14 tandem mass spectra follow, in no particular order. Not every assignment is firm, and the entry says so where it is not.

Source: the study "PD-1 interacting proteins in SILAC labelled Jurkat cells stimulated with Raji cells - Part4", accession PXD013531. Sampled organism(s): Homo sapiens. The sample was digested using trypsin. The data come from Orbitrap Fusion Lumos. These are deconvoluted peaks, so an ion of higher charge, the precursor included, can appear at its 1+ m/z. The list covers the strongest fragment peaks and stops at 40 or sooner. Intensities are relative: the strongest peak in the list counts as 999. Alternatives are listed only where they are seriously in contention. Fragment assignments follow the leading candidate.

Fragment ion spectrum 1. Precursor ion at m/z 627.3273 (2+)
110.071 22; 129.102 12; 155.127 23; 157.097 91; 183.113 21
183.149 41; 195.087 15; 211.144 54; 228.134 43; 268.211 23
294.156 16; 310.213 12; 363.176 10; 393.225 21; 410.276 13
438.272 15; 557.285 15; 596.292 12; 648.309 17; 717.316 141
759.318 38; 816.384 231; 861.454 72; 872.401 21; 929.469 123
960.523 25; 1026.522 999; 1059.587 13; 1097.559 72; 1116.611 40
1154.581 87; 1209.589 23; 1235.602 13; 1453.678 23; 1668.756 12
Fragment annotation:
* 155.127 = y1 +K[Label:13C(6)15N(2)]
* 268.211 = y2 +I
* 557.285 = y4 +C[Carbamidomethyl]E
* 717.316 = y5 +C[Carbamidomethyl]
* 816.384 = y6 +V
* 929.469 = y7 +L
* 1026.522 = y8 +P
* 1097.559 = y9 +A
* 1154.581 = y10 +G
* 157.097 = b2 +VG
* 228.134 = b3 +A
* 438.272 = b5 +PL
* 129.102 = a2
* 410.276 = a5
* 183.149 = int(PL-CO)
* 211.144 = int(PL)
* 310.213 = int(PLV)
* 759.318 = int(PLVC[Carbamidomethyl]C[Carbamidomethyl]E)
Suggested sequence: VGAPLVC[Carbamidomethyl]C[Carbamidomethyl]EIK[Label:13C(6)15N(2)]
Probability: 99%

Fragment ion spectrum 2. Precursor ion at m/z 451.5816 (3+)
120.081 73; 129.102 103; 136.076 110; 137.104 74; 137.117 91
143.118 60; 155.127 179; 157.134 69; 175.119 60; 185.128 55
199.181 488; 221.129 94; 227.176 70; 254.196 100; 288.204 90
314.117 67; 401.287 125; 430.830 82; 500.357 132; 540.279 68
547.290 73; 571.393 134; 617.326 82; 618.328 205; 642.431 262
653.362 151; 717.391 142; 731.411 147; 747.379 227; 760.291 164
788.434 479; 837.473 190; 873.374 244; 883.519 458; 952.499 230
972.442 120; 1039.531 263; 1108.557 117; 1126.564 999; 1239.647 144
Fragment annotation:
* 155.127 = y1 +K[Label:13C(6)15N(2)]
* 254.196 = y2 +V
* 837.473 = y7
* 952.499 = y8 +D
* 1039.531 = y9 +S
* 1126.564 = y10 +S
* 1239.647 = y11 +I
* 227.176 = b2 +LI
* 137.117 = y1-H2O
* 1108.557 = y10-H2O
* 199.181 = a2
* 120.081 = Imm-F
Suggested sequence: LISSDGHEFIVK[Label:13C(6)15N(2)]
Probability: 99%

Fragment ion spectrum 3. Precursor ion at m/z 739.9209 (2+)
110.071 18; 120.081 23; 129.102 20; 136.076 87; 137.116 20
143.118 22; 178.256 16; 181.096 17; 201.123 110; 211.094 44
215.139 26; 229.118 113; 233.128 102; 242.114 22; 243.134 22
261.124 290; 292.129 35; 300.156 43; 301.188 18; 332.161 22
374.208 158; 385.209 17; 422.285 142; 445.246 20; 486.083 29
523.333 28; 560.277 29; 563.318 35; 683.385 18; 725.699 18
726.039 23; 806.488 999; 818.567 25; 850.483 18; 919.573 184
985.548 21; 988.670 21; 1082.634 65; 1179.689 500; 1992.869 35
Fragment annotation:
* 422.285 = y4
* 523.333 = y5 +T
* 806.488 = y8 +PSV
* 919.573 = y9 +L
* 1082.634 = y10 +Y
* 1179.689 = y11 +P
* 229.118 = b2 +DL
* 300.156 = b3 +A
* 560.277 = b5 +PY
* 137.116 = y1-H2O
* 201.123 = a2
* 233.128 = int(PY-CO)
* 261.124 = int(PY)
* 332.161 = int(APY)
* 374.208 = int(PYL)
* 385.209 = int(PSVT)
* 445.246 = int(LAPY)
* 136.076 = Imm-Y
Suggested sequence: DLAPYLPSVTPGLK[Label:13C(6)15N(2)]
Probability: 99%

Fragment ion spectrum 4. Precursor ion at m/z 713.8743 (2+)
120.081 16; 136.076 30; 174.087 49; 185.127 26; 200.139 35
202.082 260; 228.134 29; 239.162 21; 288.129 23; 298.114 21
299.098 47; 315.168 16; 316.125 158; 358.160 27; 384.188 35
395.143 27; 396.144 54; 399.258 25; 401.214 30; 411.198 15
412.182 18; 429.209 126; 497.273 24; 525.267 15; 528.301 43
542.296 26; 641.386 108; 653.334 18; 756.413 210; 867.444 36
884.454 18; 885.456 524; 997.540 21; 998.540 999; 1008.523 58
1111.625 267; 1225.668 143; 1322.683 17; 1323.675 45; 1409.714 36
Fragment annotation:
* 185.127 = y1 +R[Label:13C(6)15N(4)]
* 399.258 = y3 +TL
* 528.301 = y4 +E
* 641.386 = y5 +L
* 756.413 = y6 +D
* 885.456 = y7 +E
* 998.540 = y8 +L
* 1111.625 = y9 +I
* 1225.668 = y10 +N
* 202.082 = b2 +NS
* 316.125 = b3 +N
* 429.209 = b4 +I
* 542.296 = b5 +L
* 867.444 = y7-H2O
* 298.114 = b3-H2O
* 299.098 = b3-NH3
* 411.198 = b4-H2O
* 412.182 = b4-NH3
* 525.267 = b5-NH3
* 174.087 = a2
* 288.129 = a3
* 401.214 = a4
* 200.139 = int(NI-CO)
* 228.134 = int(NI)
* 315.168 = int(SNI)
* 358.160 = int(LED)
Suggested sequence: NSNILEDLETLR[Label:13C(6)15N(4)]
Probability: 99%

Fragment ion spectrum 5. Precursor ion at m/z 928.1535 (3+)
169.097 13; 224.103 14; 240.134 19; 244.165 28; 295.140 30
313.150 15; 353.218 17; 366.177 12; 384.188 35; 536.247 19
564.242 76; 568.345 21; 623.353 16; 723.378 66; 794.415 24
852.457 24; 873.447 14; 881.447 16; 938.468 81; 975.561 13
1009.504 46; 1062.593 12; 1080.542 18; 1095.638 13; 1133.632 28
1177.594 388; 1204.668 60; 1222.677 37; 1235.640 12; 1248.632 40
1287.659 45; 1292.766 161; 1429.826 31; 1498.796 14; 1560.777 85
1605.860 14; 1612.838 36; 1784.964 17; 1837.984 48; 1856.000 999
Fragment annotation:
* 723.378 = y7
* 794.415 = y8 +A
* 881.447 = y9 +S
* 938.468 = y10 +G
* 1009.504 = y11 +A
* 1080.542 = y12 +A
* 1177.594 = y13 +P
* 1248.632 = y14 +A
* 1560.777 = y18
* 1222.677 = b15
* 1605.860 = b20
* 353.218 = b4-H2O
* 975.561 = b12-H2O
* 1062.593 = b13-H2O
* 1133.632 = b14-H2O
* 1204.668 = b15-H2O
* 244.165 = a3
* 240.134 = int(AAP)
* 313.150 = int(APGS)
* 384.188 = int(PGSAA)
Suggested sequence: LASVPAGGAVAVSAAPGSAAPAAGSAPAAAEEK[Label:13C(6)15N(2)]
Probability: 90%

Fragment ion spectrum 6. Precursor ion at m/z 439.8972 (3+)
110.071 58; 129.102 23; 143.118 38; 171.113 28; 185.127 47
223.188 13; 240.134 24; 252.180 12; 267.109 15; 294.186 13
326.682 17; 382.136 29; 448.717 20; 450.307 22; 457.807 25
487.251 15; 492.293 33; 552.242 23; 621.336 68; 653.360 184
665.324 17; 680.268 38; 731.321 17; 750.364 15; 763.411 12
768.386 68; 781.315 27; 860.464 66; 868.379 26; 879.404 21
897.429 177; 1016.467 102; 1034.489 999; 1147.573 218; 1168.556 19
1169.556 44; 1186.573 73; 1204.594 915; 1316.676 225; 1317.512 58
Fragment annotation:
* 185.127 = y1 +R[Label:13C(6)15N(4)]
* 653.360 = y5
* 768.386 = y6 +D
* 897.429 = y7 +E
* 1034.489 = y8 +H
* 1147.573 = y9 +I
* 1204.594 = y10 +G
* 171.113 = b2 +LG
* 665.324 = b6
* 1186.573 = y10-H2O
* 143.118 = a2
* 267.109 = int(HE)
* 382.136 = int(HED)
* 110.071 = Imm-H
Suggested sequence: LGIHEDSTNR[Label:13C(6)15N(4)]R[Label:13C(6)15N(4)]
Probability: 99%

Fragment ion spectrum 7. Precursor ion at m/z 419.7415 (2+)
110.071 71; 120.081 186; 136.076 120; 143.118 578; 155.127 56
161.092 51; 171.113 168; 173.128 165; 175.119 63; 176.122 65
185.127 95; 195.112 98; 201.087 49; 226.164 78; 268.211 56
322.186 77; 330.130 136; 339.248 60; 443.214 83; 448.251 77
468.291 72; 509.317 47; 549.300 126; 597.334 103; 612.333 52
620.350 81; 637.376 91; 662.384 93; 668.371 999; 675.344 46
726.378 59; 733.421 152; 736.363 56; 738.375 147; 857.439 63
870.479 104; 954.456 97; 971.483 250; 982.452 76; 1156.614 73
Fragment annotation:
* 155.127 = y1 +K[Label:13C(6)15N(2)]
* 226.164 = y2 +A
* 339.248 = y3 +L
* 468.291 = y4 +E
* 597.334 = y5 +E
* 668.371 = y6 +A
* 171.113 = b2 +AV
* 143.118 = a2
* 185.127 = int(LA)
* 201.087 = int(AE)
* 330.130 = int(AEE)
* 443.214 = int(AEEL)
Suggested sequence: AVAEELAK[Label:13C(6)15N(2)]
Probability: 99%

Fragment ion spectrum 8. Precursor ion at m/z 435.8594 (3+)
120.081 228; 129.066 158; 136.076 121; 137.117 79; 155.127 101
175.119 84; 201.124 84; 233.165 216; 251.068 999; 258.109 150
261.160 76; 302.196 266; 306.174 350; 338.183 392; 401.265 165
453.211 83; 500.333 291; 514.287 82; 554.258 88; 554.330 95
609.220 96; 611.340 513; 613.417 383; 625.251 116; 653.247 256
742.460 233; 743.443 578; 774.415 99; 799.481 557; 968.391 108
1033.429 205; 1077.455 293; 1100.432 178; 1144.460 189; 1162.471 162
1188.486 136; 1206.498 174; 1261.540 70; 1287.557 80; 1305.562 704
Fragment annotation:
* 175.119 = y1 +R
* 338.183 = y2 +Y
* 453.211 = y3 +D
* 554.258 = y4 +T
* 1077.455 = y9
* 1206.498 = y10 +E
* 653.247 = b6
* 968.391 = b9 +VTD
* 1188.486 = y10-H2O
* 201.124 = a2
* 625.251 = a6
* 1305.562 = prec
* 136.076 = Imm-Y
Suggested sequence: VEVGTEVTDYR with a calcium ion in place of two protons (+37.947 Da); the site is not settled
Probability: 90%

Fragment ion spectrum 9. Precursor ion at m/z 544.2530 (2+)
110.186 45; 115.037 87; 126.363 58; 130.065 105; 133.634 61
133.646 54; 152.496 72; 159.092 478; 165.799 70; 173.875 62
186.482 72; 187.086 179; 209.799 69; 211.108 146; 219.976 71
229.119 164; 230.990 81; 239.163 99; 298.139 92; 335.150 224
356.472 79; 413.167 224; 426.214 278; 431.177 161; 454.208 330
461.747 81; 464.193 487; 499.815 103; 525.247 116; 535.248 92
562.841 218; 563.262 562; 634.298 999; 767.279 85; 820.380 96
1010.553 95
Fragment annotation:
* 335.150 = y2 +C[Carbamidomethyl]R
* 464.193 = y3 +E
* 563.262 = y4 +V
* 634.298 = y5 +A
* 820.380 = y6 +W
* 211.108 = b2 +IN[Ammonia-loss]
* 454.208 = b4 +GW
* 525.247 = b5 +A
* 426.214 = a4
* 535.248 = prec-H2O 2+
* 229.119 = int(VE)
* 159.092 = Imm-W
Suggested sequence: IN[Ammonia-loss]GWAVEC[Carbamidomethyl]R
Probability: 75%

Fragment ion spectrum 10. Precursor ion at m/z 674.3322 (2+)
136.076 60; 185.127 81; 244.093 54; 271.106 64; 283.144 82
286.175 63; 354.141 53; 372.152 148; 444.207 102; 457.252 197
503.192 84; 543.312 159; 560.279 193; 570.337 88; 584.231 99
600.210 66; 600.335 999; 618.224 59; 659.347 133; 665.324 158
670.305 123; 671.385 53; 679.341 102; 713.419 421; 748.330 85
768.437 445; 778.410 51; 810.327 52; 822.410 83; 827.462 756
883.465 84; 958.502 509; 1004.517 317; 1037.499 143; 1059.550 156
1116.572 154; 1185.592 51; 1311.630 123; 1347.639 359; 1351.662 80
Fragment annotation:
* 185.127 = y1 +R[Label:13C(6)15N(4)]
* 286.175 = y2 +T
* 543.312 = y5 +GSL
* 600.335 = y6 +G
* 713.419 = y7 +L
* 827.462 = y8 +N
* 958.502 = y9 +M
* 1059.550 = y10 +T
* 1116.572 = y11 +G
* 748.330 = b8
* 1185.592 = y12-H2O
* 271.106 = b4-H2O
* 372.152 = b5-H2O
* 503.192 = b6-H2O
* 618.224 = b7-NH3
* 665.324 = prec-H2O 2+
Suggested sequence: SGSGTMNLGGSLTR[Label:13C(6)15N(4)]
Probability: 99%

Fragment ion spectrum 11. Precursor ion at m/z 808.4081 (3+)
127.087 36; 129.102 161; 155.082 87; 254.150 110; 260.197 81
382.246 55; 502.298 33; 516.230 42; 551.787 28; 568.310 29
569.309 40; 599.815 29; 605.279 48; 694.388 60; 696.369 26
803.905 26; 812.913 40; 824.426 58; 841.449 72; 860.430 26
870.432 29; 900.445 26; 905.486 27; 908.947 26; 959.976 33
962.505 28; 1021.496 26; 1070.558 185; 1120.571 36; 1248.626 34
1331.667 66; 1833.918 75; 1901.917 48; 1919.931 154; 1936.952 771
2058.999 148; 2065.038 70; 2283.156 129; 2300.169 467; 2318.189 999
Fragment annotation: nothing assigned
Suggested sequence: none found

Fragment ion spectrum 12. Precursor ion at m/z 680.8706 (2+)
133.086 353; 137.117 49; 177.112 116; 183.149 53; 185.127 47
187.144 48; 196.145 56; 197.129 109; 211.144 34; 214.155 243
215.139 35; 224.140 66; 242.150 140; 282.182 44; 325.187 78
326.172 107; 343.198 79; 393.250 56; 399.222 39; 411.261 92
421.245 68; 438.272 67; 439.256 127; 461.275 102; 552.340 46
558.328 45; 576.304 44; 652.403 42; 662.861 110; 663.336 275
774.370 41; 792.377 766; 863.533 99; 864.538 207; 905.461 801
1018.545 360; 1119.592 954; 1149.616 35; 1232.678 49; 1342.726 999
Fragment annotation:
* 185.127 = y1 +R[Label:13C(6)15N(4)]
* 461.275 = y3 +LY
* 576.304 = y4 +D
* 663.336 = y5 +S
* 792.377 = y6 +E
* 905.461 = y7 +L
* 1018.545 = y8 +L
* 1119.592 = y9 +T
* 1232.678 = y10 +L
* 242.150 = b2 +QL
* 343.198 = b3 +T
* 774.370 = y6-H2O
* 224.140 = b2-H2O
* 325.187 = b3-H2O
* 326.172 = b3-NH3
* 438.272 = b4-H2O
* 439.256 = b4-NH3
* 552.340 = b5-NH3
* 214.155 = a2
* 187.144 = int(LT-CO)
* 197.129 = int(LT-H2O)
* 215.139 = int(LT)
Suggested sequence: QLTLLESDLYR[Label:13C(6)15N(4)]
Probability: 99%

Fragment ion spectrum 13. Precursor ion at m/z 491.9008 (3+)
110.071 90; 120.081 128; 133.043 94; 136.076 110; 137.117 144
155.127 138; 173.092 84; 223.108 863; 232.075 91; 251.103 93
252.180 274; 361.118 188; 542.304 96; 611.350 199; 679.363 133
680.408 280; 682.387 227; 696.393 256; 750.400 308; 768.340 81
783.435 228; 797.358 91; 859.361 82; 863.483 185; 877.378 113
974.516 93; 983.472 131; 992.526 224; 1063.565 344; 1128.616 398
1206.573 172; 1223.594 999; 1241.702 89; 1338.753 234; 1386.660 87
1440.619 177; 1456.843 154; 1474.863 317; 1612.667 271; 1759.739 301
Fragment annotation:
* 155.127 = y1 +K[Label:13C(6)15N(2)]
* 542.304 = y5
* 679.363 = y6 +H
* 750.400 = y7 +A
* 863.483 = y8 +I
* 992.526 = y9 +E
* 1063.565 = y10 +A
* 1223.594 = y11 +C[Carbamidomethyl]
* 1386.660 = y12 +Y
* 251.103 = b2 +SY
* 137.117 = y1-H2O
* 974.516 = y9-H2O
* 1206.573 = y11-NH3
* 223.108 = a2
* 232.075 = int(C[Carbamidomethyl]A)
* 361.118 = int(C[Carbamidomethyl]AE)
* 110.071 = Imm-H
* 133.043 = Imm-C(cam)
* 136.076 = Imm-Y
Suggested sequence: SYC[Carbamidomethyl]AEIAHNVSSK[Label:13C(6)15N(2)]
Probability: 99%

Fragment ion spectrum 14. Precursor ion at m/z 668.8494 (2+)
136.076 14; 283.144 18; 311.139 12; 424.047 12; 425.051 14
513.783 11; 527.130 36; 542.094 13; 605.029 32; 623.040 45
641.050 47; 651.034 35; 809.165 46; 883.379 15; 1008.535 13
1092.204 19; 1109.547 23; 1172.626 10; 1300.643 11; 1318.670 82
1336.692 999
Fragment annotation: nothing assigned
Suggested sequence: no confident match